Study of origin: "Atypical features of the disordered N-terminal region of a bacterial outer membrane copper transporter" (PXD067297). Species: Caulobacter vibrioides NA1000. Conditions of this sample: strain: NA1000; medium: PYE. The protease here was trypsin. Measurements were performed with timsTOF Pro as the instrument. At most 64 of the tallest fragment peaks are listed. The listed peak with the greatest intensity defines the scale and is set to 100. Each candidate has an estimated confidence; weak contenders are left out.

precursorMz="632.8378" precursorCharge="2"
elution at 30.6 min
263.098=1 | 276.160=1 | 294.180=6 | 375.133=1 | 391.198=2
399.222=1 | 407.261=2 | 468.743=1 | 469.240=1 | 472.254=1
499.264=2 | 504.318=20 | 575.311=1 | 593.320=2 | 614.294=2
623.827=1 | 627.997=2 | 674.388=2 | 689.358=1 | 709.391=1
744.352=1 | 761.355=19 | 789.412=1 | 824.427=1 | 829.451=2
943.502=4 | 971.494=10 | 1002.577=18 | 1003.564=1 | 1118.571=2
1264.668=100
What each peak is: 1264.67 precursor; 504.32 y_4; 761.36 b_7; 1002.58 y_9; 971.49 b_9; 294.18 y_2; 943.50 a_9; 1118.57 b_10; 407.26 y_3; 829.45 y_7-NH3; 263.10 b_2; 623.83 precursor-H2O++
Candidates:
* FDGVARDPIFK (0.99)
Mods: none
Share of listed intensity explained: 87%
Bond coverage: 5 of 10
Measured neutral mass: 1263.661 Da